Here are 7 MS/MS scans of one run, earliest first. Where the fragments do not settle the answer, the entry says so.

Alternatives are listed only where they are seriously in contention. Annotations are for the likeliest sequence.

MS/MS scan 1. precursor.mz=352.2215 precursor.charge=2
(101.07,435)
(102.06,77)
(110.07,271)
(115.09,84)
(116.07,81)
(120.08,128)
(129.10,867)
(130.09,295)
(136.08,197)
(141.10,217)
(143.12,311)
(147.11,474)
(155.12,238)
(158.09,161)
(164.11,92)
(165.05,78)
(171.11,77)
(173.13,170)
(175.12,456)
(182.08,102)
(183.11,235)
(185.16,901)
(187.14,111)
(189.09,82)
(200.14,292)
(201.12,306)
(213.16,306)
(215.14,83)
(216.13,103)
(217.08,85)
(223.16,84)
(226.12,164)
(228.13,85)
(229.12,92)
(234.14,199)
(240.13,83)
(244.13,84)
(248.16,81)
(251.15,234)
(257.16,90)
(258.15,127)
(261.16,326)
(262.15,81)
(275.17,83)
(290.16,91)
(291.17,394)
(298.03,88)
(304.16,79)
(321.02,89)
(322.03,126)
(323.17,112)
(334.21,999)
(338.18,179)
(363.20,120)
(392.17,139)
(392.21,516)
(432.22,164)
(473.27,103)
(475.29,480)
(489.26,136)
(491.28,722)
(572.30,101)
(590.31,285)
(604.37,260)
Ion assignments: 147.11 y1, 234.14 y2, 291.17 y3, 392.21 y4, 491.28 y5, 604.37 y6, 213.16 b2, 129.10 y1-H2O, 130.09 y1-NH3, 216.13 y2-H2O, 473.27 y5-H2O, 185.16 a2, 240.13 internal VTG-H2O, 258.15 internal VTG
Suggested sequence: VLVTGSK
ID confidence: very likely, 95%
Modified residues: none; Molecular formula: C31H58N8O10; Theoretical neutral mass: 702.4276 Da; Precursor mass error: +1.2 ppm; Measured neutral mass: 702.428 Da

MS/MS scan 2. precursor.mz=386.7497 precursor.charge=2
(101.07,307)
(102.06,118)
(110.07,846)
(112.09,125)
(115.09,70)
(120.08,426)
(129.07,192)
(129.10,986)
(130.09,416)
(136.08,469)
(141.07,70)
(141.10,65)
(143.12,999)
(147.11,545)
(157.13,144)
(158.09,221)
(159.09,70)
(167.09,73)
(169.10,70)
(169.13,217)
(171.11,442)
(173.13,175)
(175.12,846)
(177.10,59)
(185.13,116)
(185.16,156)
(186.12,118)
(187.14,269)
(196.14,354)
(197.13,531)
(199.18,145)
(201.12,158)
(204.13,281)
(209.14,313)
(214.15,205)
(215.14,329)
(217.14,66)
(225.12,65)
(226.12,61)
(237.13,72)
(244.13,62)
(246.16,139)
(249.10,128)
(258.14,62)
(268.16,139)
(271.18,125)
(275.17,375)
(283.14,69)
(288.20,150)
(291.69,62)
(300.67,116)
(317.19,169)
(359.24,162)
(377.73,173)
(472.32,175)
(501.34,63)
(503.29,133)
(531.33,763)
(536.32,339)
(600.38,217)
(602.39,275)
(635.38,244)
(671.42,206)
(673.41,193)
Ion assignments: 147.11 y1, 204.13 y2, 275.17 y3, 501.34 y5, 602.39 y6, 171.11 b2, 129.10 y1-H2O, 130.09 y1-NH3, 186.12 y2-H2O, 258.14 y3-NH3, 143.12 a2
Suggested sequence: VATLIAGK
ID confidence: very likely, 90%
Modified residues: none; Molecular formula: C35H65N9O10; Theoretical neutral mass: 771.4854 Da; Precursor mass error: -0.8 ppm; Measured neutral mass: 771.485 Da

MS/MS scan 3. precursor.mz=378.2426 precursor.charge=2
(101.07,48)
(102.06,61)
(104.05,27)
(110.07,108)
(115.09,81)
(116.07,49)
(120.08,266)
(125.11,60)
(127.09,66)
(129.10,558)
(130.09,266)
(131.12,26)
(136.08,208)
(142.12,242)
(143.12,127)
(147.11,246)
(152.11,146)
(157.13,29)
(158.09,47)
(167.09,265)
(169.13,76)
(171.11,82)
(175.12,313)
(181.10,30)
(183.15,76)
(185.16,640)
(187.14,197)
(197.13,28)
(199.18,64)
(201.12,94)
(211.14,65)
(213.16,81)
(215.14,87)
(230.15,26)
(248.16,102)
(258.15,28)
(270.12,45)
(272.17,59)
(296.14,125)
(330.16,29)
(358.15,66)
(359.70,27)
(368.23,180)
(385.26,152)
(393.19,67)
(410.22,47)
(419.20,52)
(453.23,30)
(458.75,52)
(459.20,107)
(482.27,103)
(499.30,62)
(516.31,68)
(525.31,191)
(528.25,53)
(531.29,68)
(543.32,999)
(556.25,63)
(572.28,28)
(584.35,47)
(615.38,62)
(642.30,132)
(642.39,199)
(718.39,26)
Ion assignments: 175.12 y1, 385.26 y3, 543.32 y5, 642.39 y6, 213.16 b2, 158.09 y1-NH3, 368.23 y3-NH3, 525.31 y5-H2O, 185.16 a2, 258.15 internal VGT
Suggested sequence: LVGTPIR
ID confidence: toss-up, 55%
Measured neutral mass: 754.471 Da

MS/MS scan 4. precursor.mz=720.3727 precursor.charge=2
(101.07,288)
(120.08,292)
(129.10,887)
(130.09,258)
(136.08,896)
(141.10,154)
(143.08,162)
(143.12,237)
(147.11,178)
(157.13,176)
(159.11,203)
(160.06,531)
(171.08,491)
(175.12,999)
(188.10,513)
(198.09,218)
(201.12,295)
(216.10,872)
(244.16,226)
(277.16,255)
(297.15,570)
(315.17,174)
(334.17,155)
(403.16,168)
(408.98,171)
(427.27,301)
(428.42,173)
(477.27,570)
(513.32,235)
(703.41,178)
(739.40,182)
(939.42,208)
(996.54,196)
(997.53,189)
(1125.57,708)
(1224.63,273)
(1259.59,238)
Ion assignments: 147.11 y1, 477.27 y5, 739.40 y7, 996.54 y10, 1125.57 y11, 1224.63 y12, 216.10 b2, 315.17 b3, 129.10 y1-H2O, 130.09 y1-NH3, 198.09 b2-H2O, 297.15 b3-H2O, 188.10 a2, 201.12 internal TV, 277.16 internal LY, 334.17 internal GLY, 136.08 immonium Y
Suggested sequence: NTVESGLYVTAGTK
ID confidence: very likely, 90%
Modified residues: none; Molecular formula: C62H102N16O23; Theoretical neutral mass: 1438.7304 Da; Precursor mass error: +0.3 ppm; Measured neutral mass: 1438.731 Da

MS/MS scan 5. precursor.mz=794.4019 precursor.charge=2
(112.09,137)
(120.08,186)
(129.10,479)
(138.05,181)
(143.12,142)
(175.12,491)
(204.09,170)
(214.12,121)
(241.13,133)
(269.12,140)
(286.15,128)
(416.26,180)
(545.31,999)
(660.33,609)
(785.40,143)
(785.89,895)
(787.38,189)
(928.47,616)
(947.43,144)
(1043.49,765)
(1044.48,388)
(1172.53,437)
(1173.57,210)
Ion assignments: 175.12 y1, 416.26 y3, 545.31 y4, 660.33 y5, 947.43 y8, 286.15 b2, 928.47 b8, 1043.49 b9, 1172.53 b10, 269.12 b2-NH3, 785.40 p-H2O++, 785.89 p-NH3++, 112.09 immonium R-NH3
Suggested sequence: REELLTADDELQR
ID confidence: near certain, 99%
Modified residues: none; Molecular formula: C65H110N20O26; Theoretical neutral mass: 1586.7900 Da; Precursor mass error: -0.5 ppm; Measured neutral mass: 1586.789 Da

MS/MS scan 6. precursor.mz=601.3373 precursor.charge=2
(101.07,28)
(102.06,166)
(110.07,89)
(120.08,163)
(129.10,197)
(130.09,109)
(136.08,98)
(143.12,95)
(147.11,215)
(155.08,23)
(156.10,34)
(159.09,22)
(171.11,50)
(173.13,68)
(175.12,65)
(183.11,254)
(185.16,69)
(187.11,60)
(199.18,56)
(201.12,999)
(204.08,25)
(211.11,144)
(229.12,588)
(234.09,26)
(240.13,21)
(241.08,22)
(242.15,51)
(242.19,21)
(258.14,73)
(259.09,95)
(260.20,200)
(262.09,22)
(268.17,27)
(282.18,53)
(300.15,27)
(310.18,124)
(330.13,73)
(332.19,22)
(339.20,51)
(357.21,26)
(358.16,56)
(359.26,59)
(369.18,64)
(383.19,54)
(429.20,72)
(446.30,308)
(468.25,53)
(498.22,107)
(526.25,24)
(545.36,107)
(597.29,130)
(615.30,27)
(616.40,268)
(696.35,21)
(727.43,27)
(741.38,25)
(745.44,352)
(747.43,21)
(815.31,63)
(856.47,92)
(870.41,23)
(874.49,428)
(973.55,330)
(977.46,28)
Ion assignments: 147.11 y1, 260.20 y2, 359.26 y3, 446.30 y4, 545.36 y5, 616.40 y6, 745.44 y7, 874.49 y8, 973.55 y9, 229.12 b2, 129.10 y1-H2O, 130.09 y1-NH3, 242.19 y2-H2O, 727.43 y7-H2O, 856.47 y8-H2O, 211.11 b2-H2O, 310.18 b3-H2O, 102.06 a1, 201.12 a2, 143.12 internal AV-CO, 171.11 internal AV, 187.11 internal VS, 240.13 internal AVS-H2O, 241.08 internal EE-H2O, 258.14 internal AVS, 259.09 internal EE, 300.15 internal EAV, 330.13 internal EEA, 357.21 internal AVSV, 358.16 internal VEE, 429.20 internal VEEA
Suggested sequence: EVVEEAVSVIK
ID confidence: near certain, 99%
Modified residues: none; Molecular formula: C53H92N12O19; Theoretical neutral mass: 1200.6602 Da; Precursor mass error: -0.1 ppm; Measured neutral mass: 1200.660 Da

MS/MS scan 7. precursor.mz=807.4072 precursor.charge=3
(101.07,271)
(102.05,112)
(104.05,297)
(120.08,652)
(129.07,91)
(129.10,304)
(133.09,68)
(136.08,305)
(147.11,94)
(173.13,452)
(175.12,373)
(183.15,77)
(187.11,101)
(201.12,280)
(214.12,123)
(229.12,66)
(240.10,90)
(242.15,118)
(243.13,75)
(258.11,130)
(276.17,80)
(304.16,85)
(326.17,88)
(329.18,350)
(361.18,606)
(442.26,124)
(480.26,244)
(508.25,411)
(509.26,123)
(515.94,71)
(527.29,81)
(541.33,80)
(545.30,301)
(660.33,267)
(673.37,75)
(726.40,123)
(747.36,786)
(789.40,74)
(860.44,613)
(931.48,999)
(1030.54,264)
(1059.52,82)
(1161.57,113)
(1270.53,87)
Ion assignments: 175.12 y1, 545.30 y4, 660.33 y5, 747.36 y6, 860.44 y7, 931.48 y8, 1030.54 y9, 1161.57 y10, 201.12 b2, 329.18 b3, 442.26 b4, 541.33 b5, 726.40 b7, 527.29 y4-H2O, 173.13 a2, 214.12 internal VN, 240.10 internal EQ-H2O, 242.15 internal QL, 258.11 internal EQ, 101.07 immonium Q, 102.05 immonium E, 104.05 immonium M, 120.08 immonium F
Suggested sequence: TVQLVNAFEEQMVALSDEQLR
ID confidence: near certain, 99%
Modified residues: none; Molecular formula: C104H170N28O36S; Theoretical neutral mass: 2419.2053 Da; Precursor mass error: -2.3 ppm; Measured neutral mass: 2419.200 Da

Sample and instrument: Digestion was done with trypsin. How were the spectra acquired? On Q Exactive, using HCD.